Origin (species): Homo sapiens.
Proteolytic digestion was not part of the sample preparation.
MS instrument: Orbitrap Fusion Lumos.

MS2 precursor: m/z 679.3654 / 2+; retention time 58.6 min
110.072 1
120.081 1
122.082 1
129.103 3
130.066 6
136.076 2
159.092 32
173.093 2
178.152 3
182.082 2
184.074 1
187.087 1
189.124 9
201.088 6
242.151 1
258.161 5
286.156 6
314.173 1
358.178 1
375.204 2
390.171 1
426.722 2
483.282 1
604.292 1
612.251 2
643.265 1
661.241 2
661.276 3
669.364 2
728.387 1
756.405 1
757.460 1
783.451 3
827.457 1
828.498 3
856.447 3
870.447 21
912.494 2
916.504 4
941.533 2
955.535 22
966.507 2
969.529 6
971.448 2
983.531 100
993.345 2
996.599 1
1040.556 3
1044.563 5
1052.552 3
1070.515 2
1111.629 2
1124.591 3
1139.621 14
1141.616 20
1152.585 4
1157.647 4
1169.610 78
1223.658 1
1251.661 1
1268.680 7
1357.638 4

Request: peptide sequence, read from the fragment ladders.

With a charge of 2+, the precursor at m/z 679.3654 amounts to 1356.716 Da as a neutral molecule.

y ladder (C-terminus first), start = water + proton (19.018):
y2 189.124: +170.106 = possibly A + V, or G + L/I
y3 375.204: +186.080 = W
y ion 916.504: +541.300 = a gap of unknown composition
y ion 1044.563: +128.059 = Q
y ion 1157.647: +113.084 = L/I
Delta (MH+ - last y): 200.08 = possibly A + E, or C + P

b ladder, starting at 1.007 for a proton, read from the N-terminus:
b2 201.088: +200.081 = possibly A + E, or C + P
b3 314.173: +113.085 = L/I
b ion 669.364: +355.191 = a gap of unknown composition
b ion 756.405: +87.041 = S
b ion 870.447: +114.042 = N
b ion 983.531: +113.084 = L/I
b ion 1169.610: +186.079 = W
b ion 1268.680: +99.070 = V
Mass difference, last b ion to MH+ minus H2O: 71.03 = A

From b 669.364, y 916.504 and the neutral mass: 227.14 = possibly A + R, or L/I + N, or Q + V

Result: [200.081]LQ[227.14]SNLWVA, incomplete where a mass is shown. Read L as L or I.

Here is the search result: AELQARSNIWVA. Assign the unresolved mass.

Gap 200.081 -> AE (200.080)
Gap 227.14 -> AR (227.138)
Total: 1356.715 Da calculated, 1356.716 Da from the precursor.

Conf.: 99%
Explained peaks: 189.124 (y2); 375.204 (y3); 916.504 (y8); 1044.563 (y9); 1157.647 (y10); 201.088 (b2); 314.173 (b3); 669.364 (b6); 756.405 (b7); 870.447 (b8); 983.531 (b9); 1169.610 (b10); 1268.680 (b11); 827.457 (y7-H2O); 426.722 (b8-H2O++); 966.507 (b9-NH3); 1152.585 (b10-NH3); 1251.661 (b11-NH3); 173.093 (a2); 955.535 (a9); 1141.616 (a10); 242.151 (internal-LQ); 258.161 (internal-WV-CO); 286.156 (internal-WV); 159.092 (imm. W)